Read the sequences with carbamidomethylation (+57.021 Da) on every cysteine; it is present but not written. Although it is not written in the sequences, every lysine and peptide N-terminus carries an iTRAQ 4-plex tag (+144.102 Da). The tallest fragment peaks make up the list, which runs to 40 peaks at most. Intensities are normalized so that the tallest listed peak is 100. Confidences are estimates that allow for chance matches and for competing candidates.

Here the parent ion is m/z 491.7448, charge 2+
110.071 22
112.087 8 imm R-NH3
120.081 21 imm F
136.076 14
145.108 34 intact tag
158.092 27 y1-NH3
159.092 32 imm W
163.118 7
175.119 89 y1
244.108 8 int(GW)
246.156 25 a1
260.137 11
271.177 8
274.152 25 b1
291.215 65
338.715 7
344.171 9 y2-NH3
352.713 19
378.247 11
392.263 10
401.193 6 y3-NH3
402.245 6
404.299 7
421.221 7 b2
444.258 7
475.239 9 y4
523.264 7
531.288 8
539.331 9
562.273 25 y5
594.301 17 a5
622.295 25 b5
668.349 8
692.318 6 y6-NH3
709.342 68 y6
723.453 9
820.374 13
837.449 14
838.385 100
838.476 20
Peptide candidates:
#1 EFSGGWR (confidence 0.99)
Molecular formula: C42[13C]3H63N12[15N]O12 | Mass error: -4.0 ppm | Intensity explained: 54% | Backbone bonds with an ion: 5 of 6 | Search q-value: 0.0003 | Protein: ATP-binding cassette sub-family F member 3 (Abcf3, Q8K268) | Protein positions: 327-333 | Observed mass: 981.475 Da | Stretches of unproven order: none

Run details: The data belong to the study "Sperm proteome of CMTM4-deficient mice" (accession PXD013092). Sample species: Mus musculus. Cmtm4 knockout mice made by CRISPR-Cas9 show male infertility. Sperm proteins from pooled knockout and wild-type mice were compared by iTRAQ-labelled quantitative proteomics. Enzyme: trypsin. MS instrument: Q Exactive.